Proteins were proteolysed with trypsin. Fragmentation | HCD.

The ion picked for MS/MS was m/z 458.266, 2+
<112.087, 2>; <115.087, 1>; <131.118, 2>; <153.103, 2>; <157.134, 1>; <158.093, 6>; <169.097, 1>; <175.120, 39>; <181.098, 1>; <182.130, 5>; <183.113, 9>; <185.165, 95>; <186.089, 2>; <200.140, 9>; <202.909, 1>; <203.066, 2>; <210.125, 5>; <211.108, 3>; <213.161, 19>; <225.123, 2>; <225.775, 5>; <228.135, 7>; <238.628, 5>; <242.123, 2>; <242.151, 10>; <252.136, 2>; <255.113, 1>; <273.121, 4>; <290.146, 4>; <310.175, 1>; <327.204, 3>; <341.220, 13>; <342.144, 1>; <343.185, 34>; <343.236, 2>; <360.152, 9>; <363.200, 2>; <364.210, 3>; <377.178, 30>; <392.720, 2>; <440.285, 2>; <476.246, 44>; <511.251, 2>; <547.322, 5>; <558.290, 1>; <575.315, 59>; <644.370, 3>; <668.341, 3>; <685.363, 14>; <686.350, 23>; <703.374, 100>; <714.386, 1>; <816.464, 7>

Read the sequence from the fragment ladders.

Precursor at m/z 458.266 and 2+, hence neutral mass 914.517 Da.

Reading the y ions from the C-terminus, with water plus a proton (19.018) as the start:
y1 175.120: +156.102 = R
y2 290.146: +115.026 = D
y3 377.178: +87.032 = S
y4 476.246: +99.068 = V
y5 575.315: +99.069 = V
y6 703.374: +128.059 = Q
y7 816.464: +113.090 = L/I
MH+ - last y ion: 99.06 = V

b ladder from the N-terminus, baseline proton = 1.007:
b2 213.161: +212.154 = possibly L/I + V
b3 341.220: +128.059 = Q
b4 440.285: +99.065 = V

The matching peptide is VIQVVSDR; 914.519 Da is its calculated mass. Telling L from I takes more than these masses.

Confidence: secure, 99%
Annotation: 175.120: y_1, 290.146: y_2, 377.178: y_3, 476.246: y_4, 238.628: y_4^2, 575.315: y_5, 703.374: y_6, 816.464: y_7, 213.161: b_2, 341.220: b_3, 440.285: b_4, 158.093: y_1-17, 273.121: y_2-17, 360.152: y_3-17, 558.290: y_5-17, 685.363: y_6-18, 686.350: y_6-17, 343.185: y_6-18^2, 185.165: a_2, 200.140: int(QV-28), 203.066: int(SD), 228.135: int(QV), 242.151: int(IQ), 327.204: int(QVV), 112.087: immonium R-17